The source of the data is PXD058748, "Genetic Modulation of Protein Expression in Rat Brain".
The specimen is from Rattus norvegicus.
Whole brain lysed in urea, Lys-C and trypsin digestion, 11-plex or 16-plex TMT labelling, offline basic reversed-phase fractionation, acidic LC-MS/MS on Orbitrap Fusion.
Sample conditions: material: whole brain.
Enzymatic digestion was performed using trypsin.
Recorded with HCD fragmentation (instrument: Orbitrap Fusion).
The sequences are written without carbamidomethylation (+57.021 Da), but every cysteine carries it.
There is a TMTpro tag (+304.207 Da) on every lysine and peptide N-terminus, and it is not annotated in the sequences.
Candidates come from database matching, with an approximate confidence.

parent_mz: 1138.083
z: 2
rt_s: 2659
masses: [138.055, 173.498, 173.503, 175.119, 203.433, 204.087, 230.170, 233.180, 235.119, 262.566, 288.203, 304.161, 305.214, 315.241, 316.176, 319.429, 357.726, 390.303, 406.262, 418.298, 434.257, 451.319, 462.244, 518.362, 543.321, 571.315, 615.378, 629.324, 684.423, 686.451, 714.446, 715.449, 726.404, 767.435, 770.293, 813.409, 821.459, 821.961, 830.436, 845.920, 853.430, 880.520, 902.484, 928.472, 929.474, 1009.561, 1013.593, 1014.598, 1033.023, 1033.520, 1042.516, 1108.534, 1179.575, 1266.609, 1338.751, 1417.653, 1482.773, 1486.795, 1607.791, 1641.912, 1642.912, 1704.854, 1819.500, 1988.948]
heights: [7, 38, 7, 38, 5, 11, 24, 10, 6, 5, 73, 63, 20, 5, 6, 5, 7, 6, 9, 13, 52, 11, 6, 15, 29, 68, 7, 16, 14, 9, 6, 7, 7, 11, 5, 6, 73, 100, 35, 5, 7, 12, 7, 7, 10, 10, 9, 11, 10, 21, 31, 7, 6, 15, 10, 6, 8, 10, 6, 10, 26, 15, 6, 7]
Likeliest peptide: EHPVIESHPDNALEDLR
Confidence: 99%
Modified residues: only the fixed ones
Formula: C92[13C]7H156N26[15N]2O33
Calculated mass: 2274.1565 Da
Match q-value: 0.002
Measured neutral mass: 2274.151 Da
Fragment annotation: y1 (175.12), y2 (288.20), intact tag (305.21), a1 (406.26), b1 (434.26), a2 (543.32), b2 (571.32), b4 (767.44), y7-17 (813.41), y7 (830.44), b5 (880.52), b6 (1009.56), y9 (1042.52), y10 (1179.58), y11 (1266.61), y14 (1607.79), y15 (1704.85)